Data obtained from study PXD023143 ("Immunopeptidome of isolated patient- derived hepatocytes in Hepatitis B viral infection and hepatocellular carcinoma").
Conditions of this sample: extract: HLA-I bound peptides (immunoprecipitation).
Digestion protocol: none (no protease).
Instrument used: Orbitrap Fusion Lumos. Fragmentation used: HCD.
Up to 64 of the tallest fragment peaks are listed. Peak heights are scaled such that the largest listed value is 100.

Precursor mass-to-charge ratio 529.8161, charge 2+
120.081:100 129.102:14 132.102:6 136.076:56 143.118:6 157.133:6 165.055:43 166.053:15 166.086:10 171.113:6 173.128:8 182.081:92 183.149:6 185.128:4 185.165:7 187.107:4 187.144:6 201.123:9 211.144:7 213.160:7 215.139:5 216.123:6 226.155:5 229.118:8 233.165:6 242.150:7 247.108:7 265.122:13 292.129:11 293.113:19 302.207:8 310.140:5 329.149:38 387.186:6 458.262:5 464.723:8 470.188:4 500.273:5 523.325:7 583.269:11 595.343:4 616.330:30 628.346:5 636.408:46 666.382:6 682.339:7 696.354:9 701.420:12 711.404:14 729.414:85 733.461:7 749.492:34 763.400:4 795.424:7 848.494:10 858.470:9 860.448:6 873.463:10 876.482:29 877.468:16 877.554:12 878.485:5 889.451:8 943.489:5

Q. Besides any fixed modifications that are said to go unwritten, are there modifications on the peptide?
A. No, none.

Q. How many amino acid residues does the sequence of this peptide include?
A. It has 9 residues.

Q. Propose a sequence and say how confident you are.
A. KPSPLLLQY [firm]

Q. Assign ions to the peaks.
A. imm. Y 136.076 | y1 182.081 | b2 226.155 | y2-H2O 292.129 | y2-NH3 293.113 | y2 310.140 | b5 523.325 | b6 636.408 | y6-NH3 729.414 | b7 749.492 | b8 877.554

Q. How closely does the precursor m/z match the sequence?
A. The m/z calculates to 529.8159, so the error is +0.4 ppm.

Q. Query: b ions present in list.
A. b2, b5, b6, b7 and b8.

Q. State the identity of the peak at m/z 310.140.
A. The peak at m/z 310.140 is y2: the last 2 residues (QY), charge 1+.

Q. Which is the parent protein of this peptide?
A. Polycomb group RING finger protein 1 (PCGF1, Q9BSM1), residues 244 to 252.